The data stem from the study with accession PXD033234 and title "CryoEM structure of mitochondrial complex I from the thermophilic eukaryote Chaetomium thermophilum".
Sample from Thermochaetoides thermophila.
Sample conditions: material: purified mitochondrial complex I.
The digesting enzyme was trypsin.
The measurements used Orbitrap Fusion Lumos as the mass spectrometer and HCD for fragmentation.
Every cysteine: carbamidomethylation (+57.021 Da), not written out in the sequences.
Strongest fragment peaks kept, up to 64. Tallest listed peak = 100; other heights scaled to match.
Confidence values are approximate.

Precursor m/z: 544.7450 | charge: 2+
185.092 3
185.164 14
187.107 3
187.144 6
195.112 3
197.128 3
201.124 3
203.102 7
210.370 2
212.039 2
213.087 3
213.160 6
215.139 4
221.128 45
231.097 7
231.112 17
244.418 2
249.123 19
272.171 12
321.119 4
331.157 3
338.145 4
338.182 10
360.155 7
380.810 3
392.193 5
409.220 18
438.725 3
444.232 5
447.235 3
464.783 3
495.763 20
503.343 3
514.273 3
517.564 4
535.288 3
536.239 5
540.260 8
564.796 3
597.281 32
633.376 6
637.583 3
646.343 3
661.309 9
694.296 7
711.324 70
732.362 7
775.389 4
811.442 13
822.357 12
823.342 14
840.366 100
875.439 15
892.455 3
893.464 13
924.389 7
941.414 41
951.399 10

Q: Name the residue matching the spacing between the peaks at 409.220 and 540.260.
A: The distance between the peaks is 131.040, which fits the residue mass of methionine (M), 131.040.

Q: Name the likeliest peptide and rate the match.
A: FTENGMAYR - 99%

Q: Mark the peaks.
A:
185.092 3 ?
185.164 14 ?
187.107 3 ?
187.144 6 ?
195.112 3 ?
197.128 3 ?
201.124 3 ?
203.102 7 TE-CO internal
210.370 2 ?
212.039 2 ?
213.087 3 TE-H2O internal
213.160 6 ?
215.139 4 ?
221.128 45 a2
231.097 7 TE internal
231.112 17 b2-H2O
244.418 2 ?
249.123 19 b2
272.171 12 ?
321.119 4 ?
331.157 3 ?
338.145 4 ?
338.182 10 y2
360.155 7 b3-H2O
380.810 3 ?
392.193 5 y3-NH3
409.220 18 y3
438.725 3 ?
444.232 5 ?
447.235 3 ?
464.783 3 ?
495.763 20 ?
503.343 3 ?
514.273 3 ?
517.564 4 ?
535.288 3 ?
536.239 5 ?
540.260 8 y4
564.796 3 ?
597.281 32 y5
633.376 6 ?
637.583 3 ?
646.343 3 ?
661.309 9 ?
694.296 7 y6-NH3
711.324 70 y6
732.362 7 ?
775.389 4 ?
811.442 13 ?
822.357 12 y7-H2O
823.342 14 y7-NH3
840.366 100 y7
875.439 15 ?
892.455 3 ?
893.464 13 ?
924.389 7 y8-NH3
941.414 41 y8
951.399 10 ?

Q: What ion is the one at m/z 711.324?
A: The ion y6 gives the peak at m/z 711.324; it corresponds to the last 6 residues (NGMAYR), charge 1+.

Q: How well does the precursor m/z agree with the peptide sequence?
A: Taking 544.7451 as the calculated m/z, the error equals -0.2 ppm.

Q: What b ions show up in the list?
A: b2.

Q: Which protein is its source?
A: Amine oxidase domain-containing protein (CTHT_0057670, G0SCL6, Chaetomium thermophilum), residues 37 to 45.